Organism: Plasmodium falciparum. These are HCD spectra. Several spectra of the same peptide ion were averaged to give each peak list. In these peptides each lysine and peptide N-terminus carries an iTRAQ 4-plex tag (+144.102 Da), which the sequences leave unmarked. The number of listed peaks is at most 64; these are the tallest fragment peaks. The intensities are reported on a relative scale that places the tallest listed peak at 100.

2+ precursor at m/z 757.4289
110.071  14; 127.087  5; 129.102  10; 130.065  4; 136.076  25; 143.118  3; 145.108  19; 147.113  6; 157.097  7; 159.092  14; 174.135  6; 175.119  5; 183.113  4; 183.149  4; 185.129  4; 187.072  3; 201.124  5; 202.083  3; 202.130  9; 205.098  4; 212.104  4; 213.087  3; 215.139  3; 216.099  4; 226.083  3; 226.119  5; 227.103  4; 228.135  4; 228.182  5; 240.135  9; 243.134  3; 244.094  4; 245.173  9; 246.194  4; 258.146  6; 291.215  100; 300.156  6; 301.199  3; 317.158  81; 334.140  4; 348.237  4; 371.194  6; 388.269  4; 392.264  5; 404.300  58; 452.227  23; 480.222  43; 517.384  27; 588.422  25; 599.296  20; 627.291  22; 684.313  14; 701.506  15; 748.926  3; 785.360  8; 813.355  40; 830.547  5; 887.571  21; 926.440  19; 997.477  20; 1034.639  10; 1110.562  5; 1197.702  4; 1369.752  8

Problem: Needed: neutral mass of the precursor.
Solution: Take the m/z, subtract 1.00728, multiply what remains by 2, and you get 1512.843 Da.

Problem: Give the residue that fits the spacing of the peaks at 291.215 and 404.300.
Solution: Observed 113.085, residue mass 113.084, matched to leucine or isoleucine (L/I).

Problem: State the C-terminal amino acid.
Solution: Lysine (K).

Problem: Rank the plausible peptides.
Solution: GDYFGELALLK
How sure: confident

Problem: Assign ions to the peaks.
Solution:
  291.215 y1
  404.300 y2
  517.384 y3
  588.422 y4
  701.506 y5
  830.547 y6
  887.571 y7
  1034.639 y8
  1197.702 y9
  202.130 b1
  317.158 b2
  480.222 b3
  627.291 b4
  684.313 b5
  813.355 b6
  926.440 b7
  997.477 b8
  1110.562 b9
  174.135 a1
  452.227 a3
  599.296 a4
  785.360 a6
  185.129 int LA
  187.072 int GE
  205.098 int FG
  215.139 int EL-CO
  243.134 int EL
  300.156 int GEL
  334.140 int FGE
  371.194 int GELA
  136.076 immonium Y
  145.108 tag ion

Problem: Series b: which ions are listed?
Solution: b1, b2, b3, b4, b5, b6, b7, b8 and b9.